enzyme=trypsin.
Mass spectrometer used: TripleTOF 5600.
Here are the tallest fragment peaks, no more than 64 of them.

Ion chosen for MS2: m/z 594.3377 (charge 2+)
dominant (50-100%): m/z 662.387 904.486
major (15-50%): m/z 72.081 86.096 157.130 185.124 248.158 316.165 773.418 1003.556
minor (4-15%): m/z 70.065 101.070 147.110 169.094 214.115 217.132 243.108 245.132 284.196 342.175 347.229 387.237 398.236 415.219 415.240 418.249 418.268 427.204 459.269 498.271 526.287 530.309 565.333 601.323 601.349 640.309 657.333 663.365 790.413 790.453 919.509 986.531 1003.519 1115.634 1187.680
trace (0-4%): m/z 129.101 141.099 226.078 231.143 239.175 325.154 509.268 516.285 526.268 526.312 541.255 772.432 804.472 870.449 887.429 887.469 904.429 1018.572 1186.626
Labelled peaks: y6 = 662.387, y8 = 904.486, a2 = 157.130, y9 = 1003.556, b2 = 185.124, Imm-V = 72.081, y2 = 248.158, PFA internal = 316.165, y7-NH3 = 773.418, Imm-L/I = 86.096, b3 = 284.196, VN internal = 214.115, VNQ internal = 342.175, NQ internal = 243.108, y7 = 790.453, y3 = 347.229, y4 = 418.268, prec = 1187.680, y5 = 565.333, PF internal = 245.132, b4 = 398.236, PF-CO internal = 217.132, b5 = 526.287, Imm-P = 70.065, Imm-Q = 101.070, y9-NH3 = 986.531, y1 = 147.110, y8-NH3 = 887.469, b5-NH3 = 509.268, PFAVT internal = 516.285, y7-H2O = 772.432, y1-H2O = 129.101
Ranking:
1) AIVNQPFAVTK (near certain)
Molecular formula: C55H90N14O15 | Precursor error: -8.5 ppm | Intensity explained: 76% | Bond coverage: 9 of 10 | Protein: Small ribosomal subunit protein uS9 (rpsI, A5VLH2) | Protein positions: 47-57
Looks chimeric with: APVDSVLTGTVK/2 at m/z 593.83, with b2 = 169.094, y8 = 804.472, y9 = 919.509, y10 = 1018.572, y11 = 1115.634